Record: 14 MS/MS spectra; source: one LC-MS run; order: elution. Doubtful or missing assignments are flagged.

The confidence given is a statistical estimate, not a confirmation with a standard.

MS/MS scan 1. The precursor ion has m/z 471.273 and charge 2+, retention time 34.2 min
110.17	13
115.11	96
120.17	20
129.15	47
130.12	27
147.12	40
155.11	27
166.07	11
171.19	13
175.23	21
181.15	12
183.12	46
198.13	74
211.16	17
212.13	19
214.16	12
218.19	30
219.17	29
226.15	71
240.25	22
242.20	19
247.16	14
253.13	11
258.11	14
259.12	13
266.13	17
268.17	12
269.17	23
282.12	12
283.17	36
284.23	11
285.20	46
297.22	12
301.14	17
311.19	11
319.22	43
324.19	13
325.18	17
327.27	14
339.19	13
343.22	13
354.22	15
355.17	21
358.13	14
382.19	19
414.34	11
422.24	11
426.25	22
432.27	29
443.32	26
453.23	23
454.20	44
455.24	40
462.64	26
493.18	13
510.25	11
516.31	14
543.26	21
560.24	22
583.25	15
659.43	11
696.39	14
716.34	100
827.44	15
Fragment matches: 147.12 -> y1; 218.19 -> y2; 319.22 -> y3; 432.27 -> y4; 560.24 -> y5; 659.43 -> y6; 716.34 -> y7; 226.15 -> b2; 283.17 -> b3; 382.19 -> b4; 510.25 -> b5; 129.15 -> y1-H2O; 827.44 -> y8-NH3; 266.13 -> b3-NH3; 198.13 -> a2
Sequence: [+26.0157]-AQGVQLTAK (very likely)

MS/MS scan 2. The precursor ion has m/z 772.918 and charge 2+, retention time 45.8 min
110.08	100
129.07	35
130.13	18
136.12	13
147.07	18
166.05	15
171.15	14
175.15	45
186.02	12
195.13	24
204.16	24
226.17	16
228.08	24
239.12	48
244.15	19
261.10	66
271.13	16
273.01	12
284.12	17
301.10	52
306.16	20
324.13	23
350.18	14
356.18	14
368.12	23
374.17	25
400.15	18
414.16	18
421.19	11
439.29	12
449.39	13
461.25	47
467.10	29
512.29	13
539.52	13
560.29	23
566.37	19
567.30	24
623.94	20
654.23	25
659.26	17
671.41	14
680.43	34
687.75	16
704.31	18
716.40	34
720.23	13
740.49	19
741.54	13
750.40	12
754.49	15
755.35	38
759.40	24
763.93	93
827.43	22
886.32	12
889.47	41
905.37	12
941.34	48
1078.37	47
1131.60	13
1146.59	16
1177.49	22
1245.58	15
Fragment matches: 147.07 -> y1; 204.16 -> y2; 261.10 -> y3; 374.17 -> y4; 461.25 -> y5; 560.29 -> y6; 889.47 -> y9; 1131.60 -> y11; 566.37 -> y11++; 623.94 -> y12++; 687.75 -> y14++; 716.40 -> y15++; 171.15 -> b2; 228.08 -> b3; 414.16 -> b5; 886.32 -> b9; 129.07 -> y1-H2O; 186.02 -> y2-H2O; 356.18 -> y4-H2O; 271.13 -> a4; 659.26 -> y7 or y13++; 763.93 -> precursor-H2O++
Sequence: LGGADGK[+57.0215]TEVVSIGGK (likely)

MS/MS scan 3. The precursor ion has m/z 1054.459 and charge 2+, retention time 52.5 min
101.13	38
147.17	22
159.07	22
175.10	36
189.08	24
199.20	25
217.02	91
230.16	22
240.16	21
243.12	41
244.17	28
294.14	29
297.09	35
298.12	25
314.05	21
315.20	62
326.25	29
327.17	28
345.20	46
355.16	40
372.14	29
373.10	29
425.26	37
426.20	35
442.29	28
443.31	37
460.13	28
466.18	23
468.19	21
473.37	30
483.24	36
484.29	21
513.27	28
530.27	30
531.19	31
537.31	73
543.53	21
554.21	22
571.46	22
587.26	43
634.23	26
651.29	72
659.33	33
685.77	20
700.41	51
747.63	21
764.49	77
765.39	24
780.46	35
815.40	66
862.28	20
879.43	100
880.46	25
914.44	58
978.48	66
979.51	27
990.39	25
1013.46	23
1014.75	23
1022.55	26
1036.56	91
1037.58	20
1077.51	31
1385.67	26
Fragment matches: 147.17 -> y1; 294.14 -> y2; 537.31 -> y4; 651.29 -> y5; 764.49 -> y6; 879.43 -> y7; 978.48 -> y8; 1077.51 -> y9; 217.02 -> b2; 345.20 -> b3; 460.13 -> b4; 531.19 -> b5; 659.33 -> b6; 634.23 -> y5-NH3; 199.20 -> b2-H2O; 442.29 -> b4-H2O; 513.27 -> b5-H2O; 1013.46 -> b10-H2O; 189.08 -> a2; 765.39 -> y6 13C; 880.46 -> y7 13C; 979.51 -> y8 13C
Sequence: SEQN[+0.9840]AQGADEVVDLNNEM[+15.9949]K (very likely); SEQNAQ[+0.9840]GADEVVDLNNEM[+15.9949]K (long shot)

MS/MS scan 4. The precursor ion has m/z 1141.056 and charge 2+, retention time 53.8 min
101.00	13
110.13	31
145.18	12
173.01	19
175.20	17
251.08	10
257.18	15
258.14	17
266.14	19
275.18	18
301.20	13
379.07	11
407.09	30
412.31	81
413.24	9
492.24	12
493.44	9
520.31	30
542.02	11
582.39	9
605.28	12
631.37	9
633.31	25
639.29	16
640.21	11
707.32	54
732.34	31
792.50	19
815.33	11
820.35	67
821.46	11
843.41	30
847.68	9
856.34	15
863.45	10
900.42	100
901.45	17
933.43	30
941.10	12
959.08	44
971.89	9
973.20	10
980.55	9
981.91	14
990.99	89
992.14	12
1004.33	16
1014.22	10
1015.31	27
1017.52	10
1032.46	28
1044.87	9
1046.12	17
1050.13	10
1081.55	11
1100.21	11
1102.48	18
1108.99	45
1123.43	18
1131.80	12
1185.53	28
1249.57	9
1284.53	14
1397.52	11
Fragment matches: 275.18 -> y2; 412.31 -> y3; 582.39 -> y5; 639.29 -> y6; 843.41 -> y8; 900.42 -> y9; 1015.31 -> y10; 1102.48 -> y11; 1249.57 -> y12; 856.34 -> y16++; 990.99 -> y19++; 173.01 -> b2; 301.20 -> b3; 707.32 -> b7; 820.35 -> b8; 933.43 -> b9; 1032.46 -> b10; 257.18 -> y2-H2O; 258.14 -> y2-NH3; 145.18 -> a2; 110.13 -> Imm-H; 413.24 -> y3 13C; 821.46 -> b8 13C; 901.45 -> y9 13C
Sequence: TAQPGDHILVM[+15.9949]SN[+0.9840]GGFGGIHQK (very likely)

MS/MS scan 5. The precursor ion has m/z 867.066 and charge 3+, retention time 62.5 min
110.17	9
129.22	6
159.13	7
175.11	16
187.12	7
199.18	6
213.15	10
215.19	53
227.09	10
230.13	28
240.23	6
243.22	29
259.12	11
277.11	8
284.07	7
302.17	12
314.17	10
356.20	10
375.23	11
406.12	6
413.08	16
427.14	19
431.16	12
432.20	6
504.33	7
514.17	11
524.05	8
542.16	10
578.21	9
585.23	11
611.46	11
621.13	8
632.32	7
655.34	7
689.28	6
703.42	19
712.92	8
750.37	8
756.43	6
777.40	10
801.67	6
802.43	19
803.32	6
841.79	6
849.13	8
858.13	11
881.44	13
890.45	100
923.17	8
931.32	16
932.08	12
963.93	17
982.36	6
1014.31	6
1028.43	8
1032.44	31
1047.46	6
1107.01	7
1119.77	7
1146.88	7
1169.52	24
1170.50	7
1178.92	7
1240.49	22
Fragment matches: 175.11 -> y1; 375.23 -> y3; 504.33 -> y4; 632.32 -> y5; 703.42 -> y6; 802.43 -> y7; 931.32 -> y8; 1032.44 -> y9; 1169.52 -> y10; 585.23 -> y10++; 1240.49 -> y11; 621.13 -> y11++; 712.92 -> y13++; 777.40 -> y14++; 841.79 -> y15++; 890.45 -> y16++; 963.93 -> y17++; 1178.92 -> y21++; 243.22 -> b2; 881.44 -> y16-H2O++; 655.34 -> b6-H2O; 215.19 -> a2; 110.17 -> Imm-H; 1170.50 -> y10 13C
Sequence: IEN[+0.9840]GEEM[+15.9949]PEEAIAHTEVAQESIR (very likely)

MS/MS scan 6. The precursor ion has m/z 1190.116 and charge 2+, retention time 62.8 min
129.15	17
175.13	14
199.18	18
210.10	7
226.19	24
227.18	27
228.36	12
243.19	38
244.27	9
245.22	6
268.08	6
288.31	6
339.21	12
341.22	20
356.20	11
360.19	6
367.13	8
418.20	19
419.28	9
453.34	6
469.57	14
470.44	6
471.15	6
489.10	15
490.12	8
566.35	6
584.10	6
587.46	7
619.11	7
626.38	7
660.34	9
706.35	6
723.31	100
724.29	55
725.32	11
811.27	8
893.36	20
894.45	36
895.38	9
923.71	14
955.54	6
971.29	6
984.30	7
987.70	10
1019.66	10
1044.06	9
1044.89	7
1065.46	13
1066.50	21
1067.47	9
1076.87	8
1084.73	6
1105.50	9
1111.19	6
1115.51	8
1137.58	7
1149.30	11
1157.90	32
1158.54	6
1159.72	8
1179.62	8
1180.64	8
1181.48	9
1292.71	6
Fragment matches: 175.13 -> y1; 418.20 -> y4; 489.10 -> y5; 626.38 -> y6; 723.31 -> y7; 893.36 -> y9; 1065.46 -> y11; 227.18 -> b2; 341.22 -> b3; 566.35 -> b5; 471.15 -> y5-H2O; 706.35 -> y7-NH3; 210.10 -> b2-NH3; 1181.48 -> b10-H2O; 199.18 -> a2; 724.29 -> y7 13C
Sequence: ILNKPMNM[+15.9949]QLLGDAVPHAGGER at M+2 (likely); ILNKPM[+15.9949]NMQLLGDAVPHAGGER at M+2 (long shot)

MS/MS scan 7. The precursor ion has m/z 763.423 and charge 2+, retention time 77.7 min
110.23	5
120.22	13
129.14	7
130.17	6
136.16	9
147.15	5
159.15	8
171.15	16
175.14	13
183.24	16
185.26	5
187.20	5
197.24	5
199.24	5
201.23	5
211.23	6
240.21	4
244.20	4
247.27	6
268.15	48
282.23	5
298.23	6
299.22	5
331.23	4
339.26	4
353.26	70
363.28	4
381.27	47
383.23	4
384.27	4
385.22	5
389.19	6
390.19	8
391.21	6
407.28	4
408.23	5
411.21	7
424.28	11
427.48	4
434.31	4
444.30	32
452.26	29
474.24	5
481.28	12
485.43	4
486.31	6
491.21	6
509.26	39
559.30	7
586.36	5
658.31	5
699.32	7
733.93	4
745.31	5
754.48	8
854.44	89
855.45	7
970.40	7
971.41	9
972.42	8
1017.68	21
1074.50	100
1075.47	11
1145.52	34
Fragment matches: 175.14 -> y1; 331.23 -> y3; 444.30 -> y4; 559.30 -> y5; 658.31 -> y6; 854.44 -> y8; 1017.68 -> y9; 1074.50 -> y10; 1145.52 -> y11; 171.15 -> b2; 268.15 -> b3; 381.27 -> b4; 452.26 -> b5; 509.26 -> b6; 363.28 -> b4-H2O; 434.31 -> b5-H2O; 491.21 -> b6-H2O; 240.21 -> a3; 353.26 -> a4; 424.28 -> a5; 481.28 -> a6; 754.48 -> precursor-H2O++; 136.16 -> Imm-Y; 855.45 -> y8 13C; 1075.47 -> y10 13C
Sequence: [+26.0157]-SGPLAGYPVVDLGVR (very likely)

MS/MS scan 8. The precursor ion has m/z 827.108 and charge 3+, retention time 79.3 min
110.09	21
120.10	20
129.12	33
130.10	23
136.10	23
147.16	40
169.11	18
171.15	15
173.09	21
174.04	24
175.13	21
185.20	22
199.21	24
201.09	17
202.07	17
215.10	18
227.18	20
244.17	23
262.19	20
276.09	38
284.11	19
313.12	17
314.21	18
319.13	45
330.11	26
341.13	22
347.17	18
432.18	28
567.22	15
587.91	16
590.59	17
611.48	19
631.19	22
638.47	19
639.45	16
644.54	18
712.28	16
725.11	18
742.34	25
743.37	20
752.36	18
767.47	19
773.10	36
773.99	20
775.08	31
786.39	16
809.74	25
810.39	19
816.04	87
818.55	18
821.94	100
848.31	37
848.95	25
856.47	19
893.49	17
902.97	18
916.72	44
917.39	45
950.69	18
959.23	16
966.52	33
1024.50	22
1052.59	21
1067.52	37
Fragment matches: 147.16 -> y1; 262.19 -> y2; 319.13 -> y3; 432.18 -> y4; 725.11 -> y13++; 848.31 -> y15++; 916.72 -> y16++; 966.52 -> y17++; 644.54 -> y17+++; 1067.52 -> y19++; 276.09 -> b2; 347.17 -> b3; 1024.50 -> b18++; 129.12 -> y1-H2O; 244.17 -> y2-H2O; 742.34 -> y7-NH3; 110.09 -> Imm-H; 120.10 -> Imm-F
Sequence: W[+31.9898]GASDVHFVRPVHTVTLLLGDK (very likely)

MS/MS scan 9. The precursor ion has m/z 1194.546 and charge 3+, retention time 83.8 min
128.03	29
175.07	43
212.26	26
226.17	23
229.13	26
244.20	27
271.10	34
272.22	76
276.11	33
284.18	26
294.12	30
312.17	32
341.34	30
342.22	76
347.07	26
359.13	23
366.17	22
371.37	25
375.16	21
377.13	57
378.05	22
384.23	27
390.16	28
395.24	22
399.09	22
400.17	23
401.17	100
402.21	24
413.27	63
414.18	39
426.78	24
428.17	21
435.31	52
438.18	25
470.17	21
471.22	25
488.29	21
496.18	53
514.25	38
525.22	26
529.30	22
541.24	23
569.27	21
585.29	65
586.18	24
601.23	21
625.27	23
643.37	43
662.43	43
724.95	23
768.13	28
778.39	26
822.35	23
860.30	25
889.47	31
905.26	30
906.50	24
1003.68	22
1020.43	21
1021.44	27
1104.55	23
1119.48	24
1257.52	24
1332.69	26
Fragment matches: 175.07 -> y1; 401.17 -> y3; 529.30 -> y4; 905.26 -> y7; 1020.43 -> y8; 1119.48 -> y9; 1104.55 -> y29+++; 271.10 -> b2; 342.22 -> b3; 413.27 -> b4; 514.25 -> b5; 860.30 -> b8; 384.23 -> y3-NH3; 496.18 -> b5-H2O; 128.03 -> a1; 395.24 -> b4-H2O or b7++; 402.21 -> y3 13C
Sequence: [+42.0106]-LDAATM[+15.9949]QAPVSDADIQAYYDQHVDQFTQPER (toss-up)

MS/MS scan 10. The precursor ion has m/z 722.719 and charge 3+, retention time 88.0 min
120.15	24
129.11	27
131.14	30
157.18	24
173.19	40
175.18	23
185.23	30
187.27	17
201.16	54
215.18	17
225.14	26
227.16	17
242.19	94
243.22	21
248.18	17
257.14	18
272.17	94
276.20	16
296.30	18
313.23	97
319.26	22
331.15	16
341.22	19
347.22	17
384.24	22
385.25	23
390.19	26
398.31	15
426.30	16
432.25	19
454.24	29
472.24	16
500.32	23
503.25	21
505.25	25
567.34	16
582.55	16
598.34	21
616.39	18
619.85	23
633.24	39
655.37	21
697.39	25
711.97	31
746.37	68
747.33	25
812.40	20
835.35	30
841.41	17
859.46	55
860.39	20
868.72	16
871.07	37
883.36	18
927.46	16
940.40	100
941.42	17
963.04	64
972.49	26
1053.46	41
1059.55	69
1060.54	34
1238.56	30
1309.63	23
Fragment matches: 175.18 -> y1; 276.20 -> y2; 347.22 -> y3; 598.34 -> y5; 697.39 -> y6; 812.40 -> y7; 883.36 -> y8; 940.40 -> y9; 1053.46 -> y10; 1238.56 -> y12; 619.85 -> y12++; 1309.63 -> y13; 655.37 -> y13++; 711.97 -> y14++; 835.35 -> y16++; 871.07 -> y17++; 927.46 -> y18++; 963.04 -> y19++; 242.19 -> b2; 313.23 -> b3; 426.30 -> b4; 225.14 -> b2-NH3; 633.24 -> b13-H2O++; 941.42 -> y9 13C
Sequence: IQALAGW[+3.9949]IAGQIGADVNHATR (very likely)

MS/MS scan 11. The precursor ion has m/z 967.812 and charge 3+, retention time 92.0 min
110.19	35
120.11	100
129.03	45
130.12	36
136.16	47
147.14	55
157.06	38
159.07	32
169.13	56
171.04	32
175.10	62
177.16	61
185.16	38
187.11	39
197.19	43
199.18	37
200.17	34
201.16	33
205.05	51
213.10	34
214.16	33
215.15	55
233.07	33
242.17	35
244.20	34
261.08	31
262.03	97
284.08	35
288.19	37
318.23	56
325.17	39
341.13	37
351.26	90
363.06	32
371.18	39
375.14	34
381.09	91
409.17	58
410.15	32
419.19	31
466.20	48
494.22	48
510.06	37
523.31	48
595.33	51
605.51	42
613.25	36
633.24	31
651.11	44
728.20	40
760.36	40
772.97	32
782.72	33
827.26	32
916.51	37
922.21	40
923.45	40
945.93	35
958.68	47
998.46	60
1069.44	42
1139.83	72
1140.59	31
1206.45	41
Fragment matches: 147.14 -> y1; 351.26 -> y3; 998.46 -> y18++; 205.05 -> b2; 262.03 -> b3; 409.17 -> b4; 177.16 -> a2; 110.19 -> Imm-H; 120.11 -> Imm-F
Sequence: GFGFITPADGSK[+58.0055]DVFVHFSAIQGNGFK (long shot)

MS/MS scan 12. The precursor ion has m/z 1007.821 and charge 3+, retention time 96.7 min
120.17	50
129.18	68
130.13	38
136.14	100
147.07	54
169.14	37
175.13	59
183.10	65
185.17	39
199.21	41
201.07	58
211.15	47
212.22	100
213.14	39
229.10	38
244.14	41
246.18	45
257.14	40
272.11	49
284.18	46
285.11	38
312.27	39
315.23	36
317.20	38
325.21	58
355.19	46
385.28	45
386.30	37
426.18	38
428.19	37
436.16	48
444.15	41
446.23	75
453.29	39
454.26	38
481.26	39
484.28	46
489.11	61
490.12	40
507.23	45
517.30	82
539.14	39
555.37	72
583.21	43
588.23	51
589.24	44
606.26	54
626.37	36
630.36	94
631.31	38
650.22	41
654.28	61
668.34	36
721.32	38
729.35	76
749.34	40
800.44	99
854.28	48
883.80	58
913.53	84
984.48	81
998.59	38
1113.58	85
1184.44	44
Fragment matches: 147.07 -> y1; 246.18 -> y2; 317.20 -> y3; 446.23 -> y4; 517.30 -> y5; 630.36 -> y6; 729.35 -> y7; 800.44 -> y8; 913.53 -> y9; 984.48 -> y10; 1113.58 -> y11; 883.80 -> y18++; 436.16 -> b4; 507.23 -> b5; 606.26 -> b6; 1184.44 -> b12; 136.14 -> Imm-Y; 631.31 -> y6 13C
Sequence: GM[+31.9898]NTAVGDEGGYAPNLGSNAEALAVIAEAVK (very likely)

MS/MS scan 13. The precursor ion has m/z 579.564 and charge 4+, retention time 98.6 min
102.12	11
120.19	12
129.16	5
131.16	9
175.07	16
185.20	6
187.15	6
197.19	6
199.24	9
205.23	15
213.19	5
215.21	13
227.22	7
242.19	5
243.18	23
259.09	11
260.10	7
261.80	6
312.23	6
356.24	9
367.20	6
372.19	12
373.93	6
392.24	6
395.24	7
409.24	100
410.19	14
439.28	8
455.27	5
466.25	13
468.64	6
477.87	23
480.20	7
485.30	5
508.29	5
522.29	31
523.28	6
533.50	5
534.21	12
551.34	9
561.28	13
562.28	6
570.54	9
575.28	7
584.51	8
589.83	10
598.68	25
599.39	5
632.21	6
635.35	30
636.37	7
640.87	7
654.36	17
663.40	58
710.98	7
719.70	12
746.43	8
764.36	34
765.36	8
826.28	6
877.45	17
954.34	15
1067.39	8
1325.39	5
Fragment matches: 175.07 -> y1; 312.23 -> y2; 409.24 -> y3; 205.23 -> y3++; 522.29 -> y4; 261.80 -> y4++; 635.35 -> y5; 764.36 -> y6; 877.45 -> y7; 439.28 -> y7++; 260.10 -> b2; 826.28 -> b7; 954.34 -> b8; 477.87 -> b8++; 1067.39 -> b9; 534.21 -> b9++; 598.68 -> b10++; 663.40 -> b11++; 392.24 -> y3-NH3; 746.43 -> y6-H2O; 551.34 -> y9-H2O++; 589.83 -> b10-H2O++; 654.36 -> b11-H2O++; 710.98 -> b12-H2O++; 719.70 -> b12++ or y18+++; 410.19 -> y3 13C; 523.28 -> y4 13C; 636.37 -> y5 13C; 765.36 -> y6 13C
Sequence: [+57.0215]-TTNTHTLQIEEILELLPHR (toss-up); TTNTH[+57.0215]TLQIEEILELLPHR (long shot)

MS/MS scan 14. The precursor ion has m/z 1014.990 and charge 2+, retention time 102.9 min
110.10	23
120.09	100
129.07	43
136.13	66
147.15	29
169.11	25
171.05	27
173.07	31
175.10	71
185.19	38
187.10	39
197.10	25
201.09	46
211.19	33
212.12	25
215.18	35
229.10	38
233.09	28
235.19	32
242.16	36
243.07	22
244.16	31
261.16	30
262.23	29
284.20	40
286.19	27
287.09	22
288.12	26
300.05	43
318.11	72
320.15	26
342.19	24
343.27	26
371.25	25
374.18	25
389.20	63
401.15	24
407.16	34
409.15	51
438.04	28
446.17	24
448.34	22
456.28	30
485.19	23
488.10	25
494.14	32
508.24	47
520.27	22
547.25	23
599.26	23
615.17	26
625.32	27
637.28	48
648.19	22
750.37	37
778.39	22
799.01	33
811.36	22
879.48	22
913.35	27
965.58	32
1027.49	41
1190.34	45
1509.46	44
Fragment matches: 175.10 -> y1; 409.15 -> y3; 508.24 -> y4; 637.28 -> y5; 750.37 -> y6; 913.35 -> y7; 1027.49 -> y8; 1509.46 -> y12; 235.19 -> b2; 407.16 -> b4; 520.27 -> b5; 318.11 -> b3-H2O; 389.20 -> b4-H2O; 811.36 -> a8; 136.13 -> Imm-Y
Sequence: FSTALN[+0.9840]GFYNYLEVFSR (very likely)

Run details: The sample is from Salmonella phage SPN3US. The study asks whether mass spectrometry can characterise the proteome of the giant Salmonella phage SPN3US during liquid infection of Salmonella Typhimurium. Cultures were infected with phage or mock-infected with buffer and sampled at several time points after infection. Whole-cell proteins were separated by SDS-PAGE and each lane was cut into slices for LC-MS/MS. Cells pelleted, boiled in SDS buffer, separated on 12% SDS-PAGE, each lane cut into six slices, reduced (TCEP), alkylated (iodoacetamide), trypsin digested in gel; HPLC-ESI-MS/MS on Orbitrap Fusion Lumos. Conditions of this sample: material: cells; medium: M9CA medium with glucose. Digestion enzyme: trypsin. Spectra were acquired on Orbitrap Fusion Lumos. Fragment masses are of low resolution, good to about 0.5 m/z.